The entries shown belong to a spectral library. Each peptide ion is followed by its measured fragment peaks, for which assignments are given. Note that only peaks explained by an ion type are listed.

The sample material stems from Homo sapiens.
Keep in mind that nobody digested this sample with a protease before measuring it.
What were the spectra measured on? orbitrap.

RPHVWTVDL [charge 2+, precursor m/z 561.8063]
(110.0713,8550) <imm(H)>
(132.1019,3394) <y1>
(159.0916,3281) <imm(W)>
(173.1284,1533) <int TV-CO>
(183.1130,690) <int TV-H2O>
(187.1081,1119) <int VD-CO>
(201.1234,2922) <int TV>
(215.1029,806) <int VD>
(229.1185,909) <y2-H2O>
(235.1191,1459) <int PH>
(237.1349,836) <b2-NH3>
(247.1292,2534) <y2>
(254.1613,2913) <b2>
(373.2089,797) <b3-H2O>
(389.2110,2781) <b6(2+)>
(391.2200,2323) <b3>
(462.2934,3145) <a4>
(490.2881,4788) <b4>
(648.3742,2179) <a5>
(676.3670,6294) <b5>
(749.4213,3032) <a6>
(759.4051,10000) <b6-H2O>
(777.4144,3621) <b6>
(991.5087,3757) <b8>
Certainty: 99%

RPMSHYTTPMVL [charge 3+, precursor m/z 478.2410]
(110.0713,3907) <imm(H)>
(132.1020,10000) <y1>
(136.0757,9504) <imm(Y)>
(231.1707,2430) <y2>
(237.1348,1336) <b2-NH3>
(254.1614,1134) <b2>
(305.1503,2707) <b5(2+)>
(437.2061,1212) <b7(2+)>
(472.2334,1132) <b4>
(527.2509,1134) <b9-H2O(2+)>
(581.2966,1174) <a5>
(593.2682,1758) <b10-NH3(2+)>
(609.2925,9292) <b5>
(772.3550,4128) <b6>
(855.3936,7446) <b7-H2O>
(946.4561,1361) <a8>
(956.4403,6059) <b8-H2O>
(974.4537,2371) <b8>
Certainty: 99%

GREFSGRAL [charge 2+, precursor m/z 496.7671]
(112.0869,258) <imm(R-NH3)>
(120.0808,473) <imm(F)>
(132.1019,565) <y1>
(197.1033,1414) <b2-NH3>
(203.1391,417) <y2>
(214.1297,429) <b2>
(315.1769,121) <a3>
(326.1461,375) <b3-NH3>
(343.1724,151) <b3>
(387.1875,166) <b7-NH3(2+)>
(390.2086,133) <y7(2+)>
(416.2617,302) <y4>
(422.7068,152) <b8-NH3(2+)>
(431.2205,180) <b8(2+)>
(487.7607,127) <prec-H2O(2+)>
(490.2409,233) <b4>
(503.2938,1000) <y5>
(549.2780,152) <a5>
(577.2734,525) <b5>
(606.2993,140) <a6>
(634.2938,413) <b6>
(650.3619,1407) <y6>
(761.3920,260) <y7-H2O>
(773.3685,1127) <b7-NH3>
(779.4043,1959) <y7>
(790.3957,1207) <b7>
(844.4060,303) <b8-NH3>
(918.4786,809) <y8-NH3>
(992.5265,10000) <prec>
Certainty: 99%

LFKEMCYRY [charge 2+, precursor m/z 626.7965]
(120.0808,5117) <imm(F)>
(136.0757,2515) <imm(Y)>
(233.1650,2301) <a2>
(240.1344,476) <int KE-H2O>
(258.1449,227) <int KE>
(261.0907,229) <int EM>
(276.1708,941) <int FK>
(321.1559,677) <y2-NH3>
(338.1816,271) <y2>
(346.0894,262) <int EMC-H2O>
(364.0993,216) <int EMC>
(405.2140,331) <int FKE>
(484.2199,202) <y3-NH3>
(501.2452,469) <y3>
(518.2974,324) <b4>
(554.2215,276) <int MCYR>
(604.2545,1401) <y4>
(735.2953,5811) <y5>
(846.3276,1040) <y6-H2O>
(864.3375,10000) <y6>
(975.4037,1543) <y7-NH3>
(992.4329,7378) <y7>
(1139.5027,1663) <y8>
Certainty: 99%

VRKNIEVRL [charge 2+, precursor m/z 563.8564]
(112.0870,178) <imm(R-NH3)>
(132.1018,169) <y1>
(239.1504,874) <b2-NH3>
(256.1769,277) <b2>
(271.1767,204) <y2-NH3>
(387.2712,1198) <y3>
(436.2725,179) <y7(2+)>
(498.3103,439) <b4>
(505.8086,284) <y8-NH3(2+)>
(555.3421,508) <prec-NH3(2+)>
(712.4479,634) <a6>
(723.4131,167) <b6-NH3>
(740.4404,2095) <b6>
(743.4396,620) <y6>
(811.5141,268) <a7>
(839.5090,196) <b7>
(871.5358,1355) <y7>
(978.5814,400) <b8-NH3>
(1126.7040,10000) <prec>
Certainty: 99%